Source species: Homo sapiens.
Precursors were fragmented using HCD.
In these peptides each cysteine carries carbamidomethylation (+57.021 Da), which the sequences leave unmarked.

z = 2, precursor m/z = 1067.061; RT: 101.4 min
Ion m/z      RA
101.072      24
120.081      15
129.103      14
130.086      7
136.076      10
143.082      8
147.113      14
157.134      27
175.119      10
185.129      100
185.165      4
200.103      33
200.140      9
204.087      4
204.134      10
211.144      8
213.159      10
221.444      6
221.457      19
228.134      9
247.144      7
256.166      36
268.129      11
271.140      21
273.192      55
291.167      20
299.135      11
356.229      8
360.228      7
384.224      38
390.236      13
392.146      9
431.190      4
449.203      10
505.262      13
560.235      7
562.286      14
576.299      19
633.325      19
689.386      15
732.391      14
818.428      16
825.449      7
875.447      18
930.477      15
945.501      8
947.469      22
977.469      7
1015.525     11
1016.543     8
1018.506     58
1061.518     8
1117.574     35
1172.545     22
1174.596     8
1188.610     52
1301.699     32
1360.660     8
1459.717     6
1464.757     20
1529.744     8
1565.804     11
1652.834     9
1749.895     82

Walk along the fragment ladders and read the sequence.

Since the precursor at m/z 1067.061 has charge 2+, its neutral mass is 2132.107 Da.

y series, read from the C-terminus, starting from water plus a proton (19.018):
y1 147.113: +128.095 = K
y2 204.134: +57.021 = G
y3 291.167: +87.033 = S
y4 390.236: +99.069 = V
y5 505.262: +115.026 = D
y6 576.299: +71.037 = A
y7 689.386: +113.087 = L/I
y8 818.428: +129.042 = E
y9 947.469: +129.041 = E
y10 1018.506: +71.037 = A
y11 1117.574: +99.068 = V
y12 1188.610: +71.036 = A
y13 1301.699: +113.089 = L/I
y14 1464.757: +163.058 = Y
y15 1565.804: +101.047 = T
y16 1652.834: +87.030 = S
y17 1749.895: +97.061 = P
Intact peptide (MH+) less the final y ion: 383.22 = a gap, left open

b ions, from the N-terminus, starting at a proton (1.007):
b2 185.129: +184.122 = a gap (could be A + L/I, in either order)
b3 256.166: +71.037 = A
b4 384.224: +128.058 = Q
b? 945.501: +561.277 = a gap, left open
b? 1016.543: +71.042 = A

Result: [184.122 Da]AQPSTYLAVAEELADVSGK, incomplete where a mass is shown. Mass does not tell L from I, so L stands for either.

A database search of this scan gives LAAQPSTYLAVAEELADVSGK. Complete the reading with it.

LA weighs 184.121, for the gap of 184.122.
Its calculated mass is 2132.100 Da, and the precursor gives 2132.107.

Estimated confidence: 0.99
Labelled peaks: 101.072 (immonium Q), 129.103 (y1-H2O), 130.086 (y1-NH3), 136.076 (immonium Y), 143.082 (internal AA), 147.113 (y1), 157.134 (a2), 185.129 (b2), 200.103 (internal AQ), 204.134 (y2), 256.166 (b3), 271.140 (internal AAQ), 291.167 (y3), 356.229 (a4), 384.224 (b4), 390.236 (y4), 449.203 (internal PSTY), 505.262 (y5), 562.286 (internal PSTYL), 576.299 (y6), 633.325 (internal PSTYLA), 689.386 (y7), 818.428 (y8), 875.447 (y17^2), 930.477 (y18-H2O^2), 945.501 (b9), 947.469 (y9), 1016.543 (b10), 1018.506 (y10), 1117.574 (y11), 1188.610 (y12), 1301.699 (y13), 1464.757 (y14), 1565.804 (y15), 1652.834 (y16), 1749.895 (y17)